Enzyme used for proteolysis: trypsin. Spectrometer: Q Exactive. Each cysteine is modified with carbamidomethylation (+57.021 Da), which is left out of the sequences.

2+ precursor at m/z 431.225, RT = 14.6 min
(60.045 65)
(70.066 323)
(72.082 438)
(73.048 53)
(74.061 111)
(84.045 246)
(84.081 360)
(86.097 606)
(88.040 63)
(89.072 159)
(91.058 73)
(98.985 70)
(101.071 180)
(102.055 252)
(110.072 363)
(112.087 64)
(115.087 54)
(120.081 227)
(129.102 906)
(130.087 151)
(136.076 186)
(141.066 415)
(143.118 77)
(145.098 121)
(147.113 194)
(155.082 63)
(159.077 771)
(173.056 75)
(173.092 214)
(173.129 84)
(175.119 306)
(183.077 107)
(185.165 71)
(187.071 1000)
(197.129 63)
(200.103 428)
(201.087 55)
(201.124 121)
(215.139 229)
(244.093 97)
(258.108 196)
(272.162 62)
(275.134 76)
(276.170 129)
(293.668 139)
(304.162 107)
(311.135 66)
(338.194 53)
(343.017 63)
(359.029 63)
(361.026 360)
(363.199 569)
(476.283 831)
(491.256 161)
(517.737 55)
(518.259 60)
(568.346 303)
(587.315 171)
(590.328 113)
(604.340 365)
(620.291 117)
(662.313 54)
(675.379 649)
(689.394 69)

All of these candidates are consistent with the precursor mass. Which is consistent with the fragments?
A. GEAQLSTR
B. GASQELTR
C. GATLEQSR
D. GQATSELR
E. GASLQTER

Candidate A. How many b and y ions match? 9 for A, 2 for B, 1 for C, 1 for D and 2 for E.

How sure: 0.99
Fragment ions: 175.119 y1; 276.170 y2; 363.199 y3; 476.283 y4; 604.340 y5; 675.379 y6; 338.194 y6++; 187.071 b2; 258.108 b3; 587.315 y5-NH3; 293.668 y5-H2O++; 159.077 a2; 173.129 internal LS-CO; 183.077 internal EA-H2O; 200.103 internal AQ; 201.087 internal EA; 201.124 internal LS; 60.045 S immonium; 74.061 T immonium; 84.045 E-H2O immonium; 86.097 L/I immonium; 101.071 Q immonium; 102.055 E immonium; 112.087 R-NH3 immonium
Looks chimeric with: TAVVTGGTR, 2+, precursor 431.24. Ions: 173.092 b2; 272.162 b3; 491.256 y5; 590.328 y6; 689.394 y7